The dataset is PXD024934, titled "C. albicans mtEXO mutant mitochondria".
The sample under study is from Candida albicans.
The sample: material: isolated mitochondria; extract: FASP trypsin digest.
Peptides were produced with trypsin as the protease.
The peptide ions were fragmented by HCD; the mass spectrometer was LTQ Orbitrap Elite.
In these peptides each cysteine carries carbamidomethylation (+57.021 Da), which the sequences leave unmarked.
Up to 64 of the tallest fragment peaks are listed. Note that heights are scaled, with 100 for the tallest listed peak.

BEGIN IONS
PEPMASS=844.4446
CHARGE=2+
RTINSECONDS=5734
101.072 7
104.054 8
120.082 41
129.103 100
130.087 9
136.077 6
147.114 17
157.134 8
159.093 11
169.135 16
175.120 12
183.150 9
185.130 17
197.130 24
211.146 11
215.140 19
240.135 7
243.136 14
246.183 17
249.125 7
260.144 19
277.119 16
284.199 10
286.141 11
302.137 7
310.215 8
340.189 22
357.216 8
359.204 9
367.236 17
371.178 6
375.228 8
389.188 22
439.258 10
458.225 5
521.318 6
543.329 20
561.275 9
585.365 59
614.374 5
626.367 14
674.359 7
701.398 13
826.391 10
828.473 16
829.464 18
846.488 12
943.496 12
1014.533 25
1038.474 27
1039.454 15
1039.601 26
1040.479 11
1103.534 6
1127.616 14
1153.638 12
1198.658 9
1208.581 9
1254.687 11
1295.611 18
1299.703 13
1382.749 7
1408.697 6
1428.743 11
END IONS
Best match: MKETAIAN(deam)GWPLEVK
Match confidence: 0.98
PTMs: deamidation on N8; Mass error: +5.7 ppm; Explained intensity: 46%; Source protein: Aconitate hydratase, mitochondrial (ACO1, P82611); Protein positions: 362-376; Precursor neutral mass: 1686.875 Da; Order not shown by the fragments: M1-K2, G9-W10, P11-L12
Annotation: [(129.103, "y1-H2O"), (585.365, "y5"), (1014.533, "y9"), (340.189, "internal-PLE"), (389.188, "b3"), (260.144, "b2"), (147.114, "y1"), (246.183, "y2"), (828.473, "y7"), (1127.616, "y10"), (1299.703, "y12"), (943.496, "y8"), (159.093, "W immonium"), (1428.743, "y13"), (439.258, "internal-PLEV"), (561.275, "b5"), (1198.658, "y11"), (130.087, "y1-NH3"), (357.216, "y3-H2O"), (104.054, "M immonium"), (375.228, "y3"), (674.359, "b6"), (302.137, "internal-ETA"), (1103.534, "b10"), (371.178, "b3-H2O")]